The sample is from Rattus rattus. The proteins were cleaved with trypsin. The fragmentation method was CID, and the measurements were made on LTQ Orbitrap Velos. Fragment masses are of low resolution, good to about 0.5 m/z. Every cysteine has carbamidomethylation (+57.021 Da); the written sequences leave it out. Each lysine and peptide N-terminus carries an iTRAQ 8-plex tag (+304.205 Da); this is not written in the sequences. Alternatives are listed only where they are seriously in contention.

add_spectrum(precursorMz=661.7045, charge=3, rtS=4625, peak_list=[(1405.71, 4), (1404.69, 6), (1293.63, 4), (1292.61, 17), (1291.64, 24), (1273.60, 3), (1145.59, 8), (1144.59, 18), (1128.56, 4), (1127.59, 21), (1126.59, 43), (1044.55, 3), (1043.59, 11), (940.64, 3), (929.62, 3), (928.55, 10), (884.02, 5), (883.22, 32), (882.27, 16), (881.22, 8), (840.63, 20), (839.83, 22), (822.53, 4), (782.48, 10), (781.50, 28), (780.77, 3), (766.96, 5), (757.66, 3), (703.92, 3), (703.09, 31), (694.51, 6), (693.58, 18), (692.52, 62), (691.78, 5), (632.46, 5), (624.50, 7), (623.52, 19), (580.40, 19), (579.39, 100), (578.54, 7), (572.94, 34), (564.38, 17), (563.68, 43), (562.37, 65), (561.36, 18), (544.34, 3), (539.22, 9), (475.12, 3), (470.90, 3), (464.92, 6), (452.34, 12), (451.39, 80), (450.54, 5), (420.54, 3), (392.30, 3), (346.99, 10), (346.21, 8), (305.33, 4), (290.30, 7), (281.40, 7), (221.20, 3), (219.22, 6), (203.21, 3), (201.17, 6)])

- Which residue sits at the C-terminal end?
  The residue is lysine (K).

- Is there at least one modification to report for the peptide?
  No reportable modification.

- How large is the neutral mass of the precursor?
  1982.092 Da, obtained as 3 × (m/z − 1.00728).

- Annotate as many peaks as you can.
  y1+ at 451.39, y2+ at 579.39, y2++ at 290.30, y3+ at 692.52, y3++ at 346.99, y4++ at 420.54, y5+ at 940.64, y5++ at 470.90, b1+ at 392.30, b2+ at 539.22, b4+ at 781.50, b5+ at 928.55, b5++ at 464.92, b6+ at 1043.59, b7+ at 1144.59, b7++ at 572.94, b8+ at 1291.64, b9+ at 1404.69, b9++ at 703.09, b10++ at 766.96, y2-H2O+ at 561.36, y2-NH3+ at 562.37, y4-NH3+ at 822.53, b7-H2O+ at 1126.59, b7-H2O++ at 563.68, b8-H2O+ at 1273.60, y1+ M+1 at 452.34, y2+ M+1 at 580.40, y3+ M+1 at 693.58, b4+ M+1 at 782.48, b5+ M+1 at 929.62, b6+ M+1 at 1044.55, b7-H2O+ M+1 at 1127.59, b7+ M+1 at 1145.59, b8+ M+1 at 1292.61, b9+ M+1 at 1405.71

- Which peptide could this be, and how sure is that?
  SFIEFDTFIQK
Est. probability: 99%

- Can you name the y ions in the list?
  y1, y2, y3, y4 and y5.